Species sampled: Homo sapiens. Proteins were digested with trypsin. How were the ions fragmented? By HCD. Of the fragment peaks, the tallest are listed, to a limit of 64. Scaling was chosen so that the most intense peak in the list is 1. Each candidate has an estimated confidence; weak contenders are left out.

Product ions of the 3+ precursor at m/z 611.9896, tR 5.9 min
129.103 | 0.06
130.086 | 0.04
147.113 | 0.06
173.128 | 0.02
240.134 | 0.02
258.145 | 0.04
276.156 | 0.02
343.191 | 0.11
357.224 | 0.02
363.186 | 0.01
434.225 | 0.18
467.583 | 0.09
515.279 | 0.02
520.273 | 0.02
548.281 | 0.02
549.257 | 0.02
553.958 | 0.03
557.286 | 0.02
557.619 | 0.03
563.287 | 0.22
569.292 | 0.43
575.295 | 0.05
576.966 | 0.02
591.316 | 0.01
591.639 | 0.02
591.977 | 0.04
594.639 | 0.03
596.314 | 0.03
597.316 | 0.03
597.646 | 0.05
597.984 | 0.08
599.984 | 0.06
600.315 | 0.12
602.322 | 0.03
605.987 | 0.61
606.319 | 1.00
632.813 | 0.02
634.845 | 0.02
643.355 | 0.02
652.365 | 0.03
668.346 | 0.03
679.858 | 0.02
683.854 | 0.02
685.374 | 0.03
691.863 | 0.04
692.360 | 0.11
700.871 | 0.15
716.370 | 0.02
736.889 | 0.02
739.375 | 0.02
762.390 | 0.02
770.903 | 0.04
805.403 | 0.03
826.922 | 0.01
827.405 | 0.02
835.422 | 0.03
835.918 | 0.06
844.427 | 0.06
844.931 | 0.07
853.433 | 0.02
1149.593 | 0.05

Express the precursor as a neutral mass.
First m/z − 1.00728, then × 3: 1832.947 Da.

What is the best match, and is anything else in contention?
SLRGRDSTRKQDASEK [confident, 99%]

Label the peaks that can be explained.
606.319 precursor-NH3 3+, 605.987 precursor-H2O 3+, 434.225 y4, 700.871 b12 2+, 343.191 b6 2+, 692.360 b12-NH3 2+, 844.931 b15 2+ iso1, 147.113 y1, 835.918 b15-NH3 2+, 129.103 y1-H2O, 844.427 b15 2+, 575.295 y10 2+, 1149.593 y10, 691.863 b12-H2O 2+, 130.086 y1-NH3, 258.145 y2-H2O, 770.903 b14-H2O 2+, 835.422 b15-H2O 2+, 685.374 b6, 805.403 y7, 668.346 b6-NH3, 643.355 b11 2+, 515.279 b9 2+, 173.128 a2, 357.224 b3, 739.375 y13 2+, 632.813 y11 2+, 276.156 y2, 634.845 b11-NH3 2+, 549.257 y5, 363.186 y3